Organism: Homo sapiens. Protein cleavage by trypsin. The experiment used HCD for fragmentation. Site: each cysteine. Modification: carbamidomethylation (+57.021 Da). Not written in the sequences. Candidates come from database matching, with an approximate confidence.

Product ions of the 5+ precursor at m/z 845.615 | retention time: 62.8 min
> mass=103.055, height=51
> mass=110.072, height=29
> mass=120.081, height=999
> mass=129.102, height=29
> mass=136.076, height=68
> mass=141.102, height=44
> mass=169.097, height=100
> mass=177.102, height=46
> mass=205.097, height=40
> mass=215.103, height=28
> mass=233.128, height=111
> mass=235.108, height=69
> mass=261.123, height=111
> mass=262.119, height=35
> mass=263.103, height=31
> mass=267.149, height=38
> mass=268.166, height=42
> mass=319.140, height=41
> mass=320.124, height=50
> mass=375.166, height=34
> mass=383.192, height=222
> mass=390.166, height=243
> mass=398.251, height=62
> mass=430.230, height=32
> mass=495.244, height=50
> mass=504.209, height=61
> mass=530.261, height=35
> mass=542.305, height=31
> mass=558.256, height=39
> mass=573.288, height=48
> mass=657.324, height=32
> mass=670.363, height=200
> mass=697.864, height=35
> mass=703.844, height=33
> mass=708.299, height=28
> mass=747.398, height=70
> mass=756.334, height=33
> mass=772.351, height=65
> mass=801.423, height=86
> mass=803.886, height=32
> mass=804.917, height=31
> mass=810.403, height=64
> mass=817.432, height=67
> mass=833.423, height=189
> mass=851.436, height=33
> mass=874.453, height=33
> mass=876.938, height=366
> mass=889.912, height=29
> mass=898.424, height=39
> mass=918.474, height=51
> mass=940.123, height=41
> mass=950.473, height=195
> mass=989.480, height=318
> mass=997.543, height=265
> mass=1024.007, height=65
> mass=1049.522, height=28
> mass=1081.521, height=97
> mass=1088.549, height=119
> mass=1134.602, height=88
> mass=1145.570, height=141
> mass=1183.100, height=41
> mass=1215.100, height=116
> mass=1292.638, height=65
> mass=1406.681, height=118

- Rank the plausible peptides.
  RLQSGQFGDVGFNPYEPAVDFFSGDVM(+15.99)IHPVTNRPADK
Confidence in the match: 99%

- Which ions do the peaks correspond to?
  - immonium F, 120.081
- y16++, 876.938
- b9, 989.480
- y9, 997.543
- internal PYE, 390.166
- internal PAVD, 383.192
- b6, 670.363
- y17++, 950.473
- y15++, 833.423
- b11, 1145.570
- b10, 1088.549
- b13, 1406.681
- y22++, 1215.100
- internal PY, 261.123
- internal PY-CO, 233.128
- internal PA, 169.097
- y19++, 1081.521
- y10, 1134.602
- y7, 801.423
- y13++, 747.398
- internal FS, 235.108
- immonium Y, 136.076
- b7, 817.432
- y18++, 1024.007
- b12, 1292.638
- y22+++, 810.403
- b3, 398.251
- internal NPYE, 504.209
- y17-CH4SO++, 918.474
- internal FGD, 320.124
- b9++, 495.244
- b11++, 573.288
- internal FG-CO, 177.102
- internal PA-CO, 141.102
- internal PAV, 268.166
- y25+++, 940.123
- internal GFN, 319.140
- y22-CH4SO++, 1183.100
- internal FG, 205.097
- b16++, 898.424
- internal PYEPA, 558.256
- internal FN, 262.119
- internal PAVDF, 530.261
- y12++, 697.864
- internal NPY, 375.166
- b8, 874.453
- b13++, 703.844
- internal PYEPAV, 657.324
- y4, 430.230
- internal DF, 263.103
- y14++, 804.917
- b5, 542.305
- b16-NH3++, 889.912
- y1-H2O, 129.102
- immonium H, 110.072
- internal DV, 215.103
- y19-CH4SO++, 1049.522

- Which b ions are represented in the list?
  b3, b5, b6, b7, b8, b9, b10, b11, b12, b13 and b16.

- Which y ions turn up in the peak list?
  y4, y7, y9, y10, y12, y13, y14, y15, y16, y17, y18, y19, y22 and y25.